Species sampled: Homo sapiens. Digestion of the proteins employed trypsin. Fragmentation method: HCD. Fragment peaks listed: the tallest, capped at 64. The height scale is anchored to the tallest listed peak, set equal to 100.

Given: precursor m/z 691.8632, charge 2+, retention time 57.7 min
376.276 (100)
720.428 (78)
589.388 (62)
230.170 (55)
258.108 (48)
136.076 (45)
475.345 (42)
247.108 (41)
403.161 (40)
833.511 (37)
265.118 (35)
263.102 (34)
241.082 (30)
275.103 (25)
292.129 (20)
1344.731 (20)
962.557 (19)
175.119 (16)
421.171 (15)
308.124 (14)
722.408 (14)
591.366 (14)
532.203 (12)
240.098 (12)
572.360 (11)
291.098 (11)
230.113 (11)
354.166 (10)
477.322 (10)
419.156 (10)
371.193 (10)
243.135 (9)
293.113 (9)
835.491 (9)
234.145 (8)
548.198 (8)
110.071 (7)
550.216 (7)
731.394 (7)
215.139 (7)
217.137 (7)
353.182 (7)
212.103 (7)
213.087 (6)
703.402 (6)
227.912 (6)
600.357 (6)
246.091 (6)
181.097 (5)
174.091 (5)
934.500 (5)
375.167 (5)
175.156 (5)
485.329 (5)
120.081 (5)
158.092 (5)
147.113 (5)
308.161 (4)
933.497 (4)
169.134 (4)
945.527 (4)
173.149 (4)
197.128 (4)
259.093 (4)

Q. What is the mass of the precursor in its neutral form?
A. 1381.712 Da, obtained as 2 × (m/z − 1.00728).

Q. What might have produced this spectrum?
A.
  EYQELMNVK(+229.16) (99%)

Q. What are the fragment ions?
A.
immonium Y 136.076
int(EL-CO) 215.139
int(QE-CO) 230.113
tag ion 230.170
int(QE-H2O) 240.098
int(EL) 243.135
int(MN) 246.091
int(QE) 258.108
a2 265.118
b2-H2O 275.103
int(YQ) 292.129
b2 293.113
int(QEL-H2O) 353.182
int(QEL) 371.193
y1 376.276
b3-H2O 403.161
b3 421.171
y2 475.345
b4-H2O 532.203
b4 550.216
y3-NH3 572.360
y3 589.388
y4-NH3 703.402
y4 720.428
y5 833.511
y6-NH3 945.527
y6 962.557

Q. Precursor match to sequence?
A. A theoretical m/z of 691.8630 puts the error at +0.3 ppm.

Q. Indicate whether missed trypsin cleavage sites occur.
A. No missed sites.